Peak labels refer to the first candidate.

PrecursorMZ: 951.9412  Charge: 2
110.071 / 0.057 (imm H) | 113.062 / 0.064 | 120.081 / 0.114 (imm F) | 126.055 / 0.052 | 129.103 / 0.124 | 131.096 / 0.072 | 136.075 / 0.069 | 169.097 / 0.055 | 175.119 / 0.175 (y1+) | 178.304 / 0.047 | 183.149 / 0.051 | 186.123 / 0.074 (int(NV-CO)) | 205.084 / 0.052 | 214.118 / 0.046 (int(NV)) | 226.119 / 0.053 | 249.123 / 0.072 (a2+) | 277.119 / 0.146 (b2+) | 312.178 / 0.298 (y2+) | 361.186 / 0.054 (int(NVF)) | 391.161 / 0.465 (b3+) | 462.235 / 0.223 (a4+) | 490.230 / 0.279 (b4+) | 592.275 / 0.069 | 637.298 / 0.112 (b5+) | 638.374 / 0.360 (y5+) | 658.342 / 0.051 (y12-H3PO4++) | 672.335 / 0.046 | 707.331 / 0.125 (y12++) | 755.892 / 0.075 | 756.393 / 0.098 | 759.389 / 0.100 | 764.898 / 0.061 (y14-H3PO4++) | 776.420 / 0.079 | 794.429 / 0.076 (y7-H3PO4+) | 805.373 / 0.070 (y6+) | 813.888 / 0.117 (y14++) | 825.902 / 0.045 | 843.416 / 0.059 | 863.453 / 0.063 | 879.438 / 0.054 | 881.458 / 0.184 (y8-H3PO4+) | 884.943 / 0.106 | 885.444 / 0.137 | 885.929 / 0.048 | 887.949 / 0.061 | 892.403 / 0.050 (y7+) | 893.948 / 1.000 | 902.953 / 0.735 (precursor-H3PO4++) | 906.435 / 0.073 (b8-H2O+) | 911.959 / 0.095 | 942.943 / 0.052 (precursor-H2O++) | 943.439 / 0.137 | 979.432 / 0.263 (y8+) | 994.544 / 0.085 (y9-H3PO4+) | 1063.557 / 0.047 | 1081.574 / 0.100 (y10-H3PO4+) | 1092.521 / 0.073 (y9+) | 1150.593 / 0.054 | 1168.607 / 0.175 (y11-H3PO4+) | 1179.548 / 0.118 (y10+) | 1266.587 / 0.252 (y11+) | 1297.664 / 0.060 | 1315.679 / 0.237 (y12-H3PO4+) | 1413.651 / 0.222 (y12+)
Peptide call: FENVFSSISSS[+79.9663]PTKHR (prob. 95%)
Modifications: phosphorylation on S11; Formula: C80H124N23O29P; Calculated monoisotopic mass: 1901.8673 Da; Share of listed intensity explained: 65%

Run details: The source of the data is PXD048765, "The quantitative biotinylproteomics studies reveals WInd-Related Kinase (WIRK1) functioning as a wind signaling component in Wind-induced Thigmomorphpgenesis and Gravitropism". The sample under study is from Arabidopsis thaliana. The sample: material: aerial parts; treatment: wind 4 m/s for 5 min; genotype: MKK1-TurboID transgenic. The mass spectrometer was Orbitrap Fusion Lumos.